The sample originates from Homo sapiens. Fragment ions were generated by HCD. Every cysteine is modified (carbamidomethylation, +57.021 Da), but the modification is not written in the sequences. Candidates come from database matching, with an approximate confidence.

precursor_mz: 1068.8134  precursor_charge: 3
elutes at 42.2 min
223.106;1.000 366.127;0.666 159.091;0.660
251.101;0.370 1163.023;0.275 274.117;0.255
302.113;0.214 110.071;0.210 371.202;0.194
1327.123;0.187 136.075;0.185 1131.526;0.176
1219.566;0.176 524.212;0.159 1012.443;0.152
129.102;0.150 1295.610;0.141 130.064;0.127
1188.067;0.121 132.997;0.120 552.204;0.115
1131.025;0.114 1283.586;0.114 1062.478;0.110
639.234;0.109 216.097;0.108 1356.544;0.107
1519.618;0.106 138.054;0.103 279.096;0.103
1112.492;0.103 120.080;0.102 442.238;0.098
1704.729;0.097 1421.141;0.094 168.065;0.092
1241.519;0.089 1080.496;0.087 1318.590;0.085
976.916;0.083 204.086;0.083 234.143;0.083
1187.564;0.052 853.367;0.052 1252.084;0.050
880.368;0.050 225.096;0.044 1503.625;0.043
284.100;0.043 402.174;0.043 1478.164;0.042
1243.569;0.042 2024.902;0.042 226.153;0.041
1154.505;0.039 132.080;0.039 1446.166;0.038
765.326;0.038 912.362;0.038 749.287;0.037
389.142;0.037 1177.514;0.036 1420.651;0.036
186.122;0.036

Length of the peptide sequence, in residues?
27 residues long.

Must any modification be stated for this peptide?
Yes. The peptide carries the following: oxidation on M21.

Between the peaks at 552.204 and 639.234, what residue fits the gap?
The match is serine (S): gap 87.030, residue mass 87.032.

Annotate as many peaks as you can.
- y2 +SK, 234.14
- y3 +H, 371.20
- y4 +A, 442.24
- y6 +CY, 765.33
- y7 +M(ox), 912.36
- y9 +EL, 1154.51
- y10 +S, 1241.52
- y11 +D, 1356.54
- y12 +Y, 1519.62
- y14 +GK, 1704.73
- y16²⁺ +TF, 976.92
- y17²⁺ +A, 1012.44
- y19²⁺ +TV, 1112.49
- y20²⁺ +T, 1163.02
- y21²⁺ +I, 1219.57
- y22²⁺ +Q, 1283.59
- y23²⁺ +S, 1327.12
- b2 +SY, 251.10
- b3 +D, 366.13
- b4 +W, 552.20
- b5 +S, 639.23
- b7 +QI, 880.37
- y1-H2O, 129.10
- y19-CH4SO²⁺, 1080.50
- y20-CH4SO²⁺, 1131.03
- y21-CH4SO²⁺, 1187.56
- y23-NH3²⁺, 1318.59
- b6-H2O, 749.29
- a2, 223.11
- a4, 524.21
- int(GK), 186.12
- int(SQ), 216.10
- int(HS), 225.10
- int(WS), 274.12
- int(YD), 279.10
- int(DW), 302.11
- int(DWS), 389.14
- int(WSQ), 402.17
- imm. H, 110.07
- imm. F, 120.08
- imm. Y, 136.08
- imm. W, 159.09
- y20-CH4SO²⁺+i, 1131.53
- y21-CH4SO²⁺+i, 1188.07

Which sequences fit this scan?
SYDWSQITTVATFGKYDSELM(ox)CYAHSK - 98%

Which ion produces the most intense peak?
The signal at m/z 223.106 is annotated a2: the first 2 residues (SY), charge 1+, minus CO.

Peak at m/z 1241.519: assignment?
The ion y10 accounts for m/z 1241.519: the last 10 residues (SELMCYAHSK), charge 1+.

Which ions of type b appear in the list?
b2, b3, b4, b5 and b7.